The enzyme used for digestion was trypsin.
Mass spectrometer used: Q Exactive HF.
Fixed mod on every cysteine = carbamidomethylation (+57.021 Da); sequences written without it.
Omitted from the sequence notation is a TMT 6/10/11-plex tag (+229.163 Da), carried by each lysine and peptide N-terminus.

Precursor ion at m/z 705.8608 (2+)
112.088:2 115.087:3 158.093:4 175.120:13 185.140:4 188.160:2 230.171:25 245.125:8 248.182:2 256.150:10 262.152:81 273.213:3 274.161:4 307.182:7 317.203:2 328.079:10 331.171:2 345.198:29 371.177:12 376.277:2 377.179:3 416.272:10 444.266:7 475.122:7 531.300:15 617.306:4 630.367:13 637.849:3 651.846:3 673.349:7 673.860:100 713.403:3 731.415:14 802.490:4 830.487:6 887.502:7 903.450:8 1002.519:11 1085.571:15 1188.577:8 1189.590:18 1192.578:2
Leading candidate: DVSVTVGM(ox)DSR
ID confidence: firm
Could also be: none close
Modified residues: oxidation on M8
Theoretical neutral mass: 1409.7023 Da
Precursor error: +3.3 ppm
Backbone bonds with an ion: 10 of 10
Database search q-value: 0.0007
Labelled peaks: 175.12 (y(1)+), 262.15 (y(2)+), 377.18 (y(3)+), 345.20 (b(1)+), 444.27 (b(2)+), 531.30 (b(3)+), 630.37 (b(4)+), 731.42 (b(5)+), 830.49 (b(6)+), 887.50 (b(7)+), 158.09 (y(1)-NH3+), 245.13 (y(2)-NH3+), 903.45 (y(9)-CH4SO+), 1002.52 (y(10)-CH4SO+), 713.40 (b(5)-H2O+), 1085.57 (b(9)-CH4SO+), 317.20 (a(1)+), 416.27 (a(2)+), 802.49 (a(6)+), 673.86 (prec-CH4SO++), 112.09 (imm(R-NH3)), 230.17 (cleaved tag)